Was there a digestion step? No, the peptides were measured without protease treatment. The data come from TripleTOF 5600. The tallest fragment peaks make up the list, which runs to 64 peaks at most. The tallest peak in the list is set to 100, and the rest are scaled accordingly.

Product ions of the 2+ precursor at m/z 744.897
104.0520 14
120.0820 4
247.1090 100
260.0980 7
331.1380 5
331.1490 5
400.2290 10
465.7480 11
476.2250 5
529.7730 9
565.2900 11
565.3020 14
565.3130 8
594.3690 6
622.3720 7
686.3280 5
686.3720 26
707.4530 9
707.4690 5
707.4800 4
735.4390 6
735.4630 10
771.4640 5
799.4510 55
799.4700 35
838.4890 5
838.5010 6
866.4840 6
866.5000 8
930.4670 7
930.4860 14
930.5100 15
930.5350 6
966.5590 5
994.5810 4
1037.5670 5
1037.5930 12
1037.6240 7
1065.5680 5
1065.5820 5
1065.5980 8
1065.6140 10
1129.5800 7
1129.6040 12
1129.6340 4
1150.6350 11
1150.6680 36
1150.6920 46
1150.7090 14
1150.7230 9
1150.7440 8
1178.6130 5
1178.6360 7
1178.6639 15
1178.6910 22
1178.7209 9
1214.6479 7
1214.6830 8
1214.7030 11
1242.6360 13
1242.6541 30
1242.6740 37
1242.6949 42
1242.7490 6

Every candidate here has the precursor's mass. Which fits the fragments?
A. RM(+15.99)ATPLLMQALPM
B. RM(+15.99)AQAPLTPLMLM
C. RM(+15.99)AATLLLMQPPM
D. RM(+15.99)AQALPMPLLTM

RM(+15.99)ATPLLMQALPM, listed as A. Match counts for b and y ions: 11 for A, 0 for B, 2 for C and 0 for D.

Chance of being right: 0.99
Ion assignments:
247.1090: y2
799.4510: b7
1242.6740: b11
686.3720: b6
1178.6639: b11-64
104.0520: imm(M)
930.4860: b8
565.3020: b10^2
465.7480: b8^2
400.2290: b7^2
529.7730: b9^2
1214.6830: a11
1129.5800: b10
622.3720: b6-64
866.4840: b8-64
331.1380: int(MQA)
771.4640: a7
476.2250: b4
1065.5820: b10-64